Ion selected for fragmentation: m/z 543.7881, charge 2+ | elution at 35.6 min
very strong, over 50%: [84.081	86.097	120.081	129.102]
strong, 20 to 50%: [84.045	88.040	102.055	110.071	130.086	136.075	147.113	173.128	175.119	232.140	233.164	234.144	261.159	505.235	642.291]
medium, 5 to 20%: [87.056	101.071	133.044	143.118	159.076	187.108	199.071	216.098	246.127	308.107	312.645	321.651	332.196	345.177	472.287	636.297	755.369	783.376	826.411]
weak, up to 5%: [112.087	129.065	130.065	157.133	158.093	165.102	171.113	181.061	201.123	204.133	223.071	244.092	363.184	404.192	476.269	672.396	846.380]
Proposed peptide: LFALHTGDGR 0.99
Molecular formula: C48H75N15O14
Mass error: -0.1 ppm
Explained intensity: 52%
Bonds covered: 7 of 9
Peaks accounted for: 86.10 L/I immonium | 88.04 D immonium | 110.07 H immonium | 112.09 R-NH3 immonium | 120.08 F immonium | 158.09 y1-NH3+ | 159.08 internal TG | 175.12 y1+ | 232.14 y2+ | 233.16 a2+ | 261.16 b2+ | 312.65 y6-H2O++ | 321.65 y6++ | 332.20 b3+ | 404.19 y4+ | 505.24 y5+ | 642.29 y6+ | 755.37 y7+ | 826.41 y8+

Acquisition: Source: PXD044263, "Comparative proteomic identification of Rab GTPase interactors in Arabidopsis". The biological material was derived from Arabidopsis thaliana. The sample: strain: Col-0; material: roots; treatment: naphthyl acetic acid; dose: 5 µM; time: 3 days after treatment (17 days growth); medium: 0.3x Murashige and Skoog, 1% sucrose, liquid; extract: anti-GFP co-immunoprecipitation of crosslinked microsomes. Digestion of the proteins employed trypsin. Which instrument? Q Exactive.